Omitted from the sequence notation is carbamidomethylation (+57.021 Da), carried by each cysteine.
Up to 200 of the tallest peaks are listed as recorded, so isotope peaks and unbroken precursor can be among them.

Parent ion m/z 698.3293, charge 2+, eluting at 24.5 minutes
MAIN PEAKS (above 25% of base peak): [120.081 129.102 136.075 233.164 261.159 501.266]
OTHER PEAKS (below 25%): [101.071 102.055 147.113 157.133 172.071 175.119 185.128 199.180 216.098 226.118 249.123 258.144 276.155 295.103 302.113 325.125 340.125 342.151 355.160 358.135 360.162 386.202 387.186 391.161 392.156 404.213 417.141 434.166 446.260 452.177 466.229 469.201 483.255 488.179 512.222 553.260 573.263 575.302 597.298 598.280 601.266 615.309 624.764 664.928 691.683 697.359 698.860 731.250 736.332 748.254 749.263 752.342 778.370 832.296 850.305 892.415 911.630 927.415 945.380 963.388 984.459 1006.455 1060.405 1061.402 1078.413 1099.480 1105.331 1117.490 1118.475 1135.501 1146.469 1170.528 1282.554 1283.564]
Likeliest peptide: LFENNYNPQEK
Confidence: 0.99
Modified residues: none
Molecular formula: C62H90N16O21
Share of listed intensity explained: 70%
Bond coverage: 9 of 10
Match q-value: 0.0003
From protein: Proteinase 3 (PRTN3, G3MXK8)
Stretches of unproven order: L1-F2
What each peak is:
* 101.071 = immonium Q
* 102.055 = immonium E
* 120.081 = immonium F
* 129.102 = y1-H2O
* 136.075 = immonium Y
* 147.113 = y1
* 226.118 = internal PQ
* 233.164 = a2
* 258.144 = y2-H2O
* 261.159 = b2
* 276.155 = y2
* 340.125 = internal ENN-H2O
* 355.160 = internal PQE
* 358.135 = internal ENN
* 386.202 = y3-H2O
* 387.186 = y3-NH3
* 391.161 = internal FEN
* 392.156 = internal NNY
* 404.213 = y3
* 469.201 = internal NPQE
* 483.255 = y4-H2O
* 501.266 = y4
* 597.298 = y5-H2O
* 598.280 = y5-NH3
* 601.266 = b5-NH3
* 615.309 = y5
* 778.370 = y6
* 892.415 = y7
* 1006.455 = y8
* 1117.490 = y9-H2O
* 1118.475 = y9-NH3
* 1135.501 = y9

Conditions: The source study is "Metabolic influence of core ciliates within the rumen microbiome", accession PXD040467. Material from Bos taurus was analysed. Genome-centric metaproteomics of rumen fluid from lactating dairy cows and goats fed a control hay/concentrate diet or a diet supplemented with corn oil and wheat starch, which lowers methane emission. The study asks what metabolic niches rumen ciliate protozoa occupy relative to bacteria and how diet shifts them; an independent bull feeding dataset was used for validation. Rumen fluid bead-beaten in SDS/DTT lysis buffer, brief SDS-PAGE clean-up, in-gel reduction, alkylation and trypsin digestion, C18 ZipTip; nano-LC-MS/MS on Q Exactive HF, label-free quantification (FragPipe/IonQuant). Conditions of this sample: material: rumen fluid; extract: SDS lysate, in-gel tryptic digest. The proteins underwent trypsin digestion. The mass spectrometer used for acquisition was Q Exactive HF.